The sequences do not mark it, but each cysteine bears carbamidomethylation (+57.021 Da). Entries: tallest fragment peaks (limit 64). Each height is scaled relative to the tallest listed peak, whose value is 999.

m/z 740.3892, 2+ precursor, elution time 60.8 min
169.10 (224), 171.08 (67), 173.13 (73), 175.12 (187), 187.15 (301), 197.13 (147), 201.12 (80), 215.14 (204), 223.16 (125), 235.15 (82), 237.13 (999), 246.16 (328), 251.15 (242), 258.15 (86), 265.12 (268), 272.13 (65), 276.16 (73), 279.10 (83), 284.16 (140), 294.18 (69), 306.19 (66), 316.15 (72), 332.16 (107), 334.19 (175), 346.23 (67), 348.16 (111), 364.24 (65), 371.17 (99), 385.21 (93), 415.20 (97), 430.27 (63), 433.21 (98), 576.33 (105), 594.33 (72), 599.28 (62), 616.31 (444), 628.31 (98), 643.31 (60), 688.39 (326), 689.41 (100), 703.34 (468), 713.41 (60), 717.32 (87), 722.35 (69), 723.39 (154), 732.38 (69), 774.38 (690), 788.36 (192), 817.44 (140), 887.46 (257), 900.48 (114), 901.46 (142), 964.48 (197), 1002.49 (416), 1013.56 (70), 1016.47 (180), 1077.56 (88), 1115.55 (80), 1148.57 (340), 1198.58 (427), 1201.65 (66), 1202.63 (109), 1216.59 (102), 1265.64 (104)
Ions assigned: y2 276.16; y6 688.39; y7 817.44; y8 964.48; y9 1077.56; y11 1265.64; b2 215.14; y2-H2O 258.15; y8-CH4SO 900.48; y9-CH4SO 1013.56; y11-CH4SO 1201.65; b2-H2O 197.13; b3-H2O 284.16; b4-H2O 385.21; b7-H2O 774.38; a2 187.15
Ranked matches: {"ITSTLM[Oxidation]EPTTIEK": "99%"}
PTMs: oxidation on M6; Chemical formula: C63H110N14O24S; Precursor error: +6.8 ppm; Share of listed intensity explained: 26%; Backbone bonds with an ion: 6 of 12; Protein match: Proteasome subunit alpha type (692836, A0A8R2DQD6); Protein positions: 54-66

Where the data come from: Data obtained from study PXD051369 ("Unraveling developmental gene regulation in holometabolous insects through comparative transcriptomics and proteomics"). The sample analysed here came from Bombyx mori. Experimental condition: material: whole animal; time: egg, freshly laid (white); stage: egg. The protease used was trypsin. Acquisition: HCD on Orbitrap Exploris 480.